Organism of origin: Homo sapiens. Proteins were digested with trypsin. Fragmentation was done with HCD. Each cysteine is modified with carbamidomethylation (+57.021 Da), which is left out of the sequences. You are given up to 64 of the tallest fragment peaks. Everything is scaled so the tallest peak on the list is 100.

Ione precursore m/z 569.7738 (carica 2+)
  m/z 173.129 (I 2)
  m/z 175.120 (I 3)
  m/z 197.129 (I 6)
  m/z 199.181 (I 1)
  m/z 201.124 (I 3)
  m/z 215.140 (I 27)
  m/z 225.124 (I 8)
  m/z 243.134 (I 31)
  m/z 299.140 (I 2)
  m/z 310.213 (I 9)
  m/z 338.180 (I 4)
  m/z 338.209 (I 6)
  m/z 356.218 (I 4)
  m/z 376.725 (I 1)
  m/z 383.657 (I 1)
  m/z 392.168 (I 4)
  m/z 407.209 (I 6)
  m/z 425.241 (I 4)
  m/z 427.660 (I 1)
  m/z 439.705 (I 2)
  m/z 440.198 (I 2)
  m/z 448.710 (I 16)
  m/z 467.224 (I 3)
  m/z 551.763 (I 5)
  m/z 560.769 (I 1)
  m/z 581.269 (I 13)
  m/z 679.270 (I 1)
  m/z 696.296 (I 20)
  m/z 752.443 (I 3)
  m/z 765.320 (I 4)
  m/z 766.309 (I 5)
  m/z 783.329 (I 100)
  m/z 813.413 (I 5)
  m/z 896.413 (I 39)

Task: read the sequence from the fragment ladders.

Converting the precursor at m/z 569.7738 (2+) to neutral mass gives 1137.533 Da.

y ladder as read from the C-terminus, with water plus a proton (19.018) as the base:
y1 175.120: +156.102 = R
y2 338.180: +163.060 = Y
y3 467.224: +129.044 = a gap consistent with E
y4 581.269: +114.045 = N
y5 696.296: +115.027 = D
y6 783.329: +87.033 = S
y7 896.413: +113.084 = L/I
Gap from the last y ion to MH+: 242.13 = a gap that could be E + L/I, or K + N

Series: b; read from: N-terminus; start: a proton (1.007):
b2 243.134: +242.127 = a gap that could be E + L/I, or K + N
b3 356.218: +113.084 = L/I

Reading, N- to C-terminus: <242.127>LSDN<129.044>YR (unresolved stretches are given as masses). I and L are not distinguished.

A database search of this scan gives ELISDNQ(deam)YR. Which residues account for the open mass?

242.127 Da is EL, whose residues add up to 242.127.
129.044 Da is Q(deam), whose residues add up to 129.043.
Whole peptide: calculated 1137.530 Da, measured 1137.533.

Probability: 95%
Ions assigned:
175.120  y1
338.180  y2
467.224  y3
581.269  y4
696.296  y5
783.329  y6
392.168  y6 2+
896.413  y7
448.710  y7 2+
243.134  b2
356.218  b3
679.270  y5-NH3
765.320  y6-H2O
766.309  y6-NH3
383.657  y6-NH3 2+
439.705  y7-H2O 2+
440.198  y7-NH3 2+
225.124  b2-H2O
338.209  b3-H2O
425.241  b4-H2O
215.140  a2
560.769  precursor-H2O 2+
173.129  int(IS-CO)
201.124  int(IS)